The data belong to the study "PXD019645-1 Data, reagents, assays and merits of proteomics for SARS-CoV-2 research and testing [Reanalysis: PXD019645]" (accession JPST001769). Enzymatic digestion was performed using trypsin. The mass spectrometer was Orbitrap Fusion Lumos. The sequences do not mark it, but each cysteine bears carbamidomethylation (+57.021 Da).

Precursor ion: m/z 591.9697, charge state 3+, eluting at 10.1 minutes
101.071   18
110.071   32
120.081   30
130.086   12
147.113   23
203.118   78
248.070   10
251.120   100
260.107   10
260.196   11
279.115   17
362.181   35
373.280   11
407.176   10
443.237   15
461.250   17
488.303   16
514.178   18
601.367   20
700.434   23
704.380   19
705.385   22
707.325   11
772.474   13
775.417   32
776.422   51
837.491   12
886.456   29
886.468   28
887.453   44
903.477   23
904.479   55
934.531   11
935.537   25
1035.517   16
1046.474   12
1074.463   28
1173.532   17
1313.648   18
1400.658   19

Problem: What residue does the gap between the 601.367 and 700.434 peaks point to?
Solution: Taking the difference yields 99.067, in agreement with valine (V), residue mass 99.068.

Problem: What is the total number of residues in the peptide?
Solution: 15 amino acid residues.

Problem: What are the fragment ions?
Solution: 147.113: y1, 601.367: y5, 700.434: y6, 837.491: y7, 1313.648: y11, 362.181: b3, 461.250: b4, 1074.463: b9, 1173.532: b10, 1400.658: b12, 130.086: y1-NH3, 443.237: b4-H2O, 1046.474: a9, 887.453: p++, 101.071: imm. Q, 110.071: imm. H

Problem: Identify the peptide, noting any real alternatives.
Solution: [Gln->pyro-Glu]-QLHVMDETHVINQVK
Estimated probability: 0.99
Not ruled out: none in contention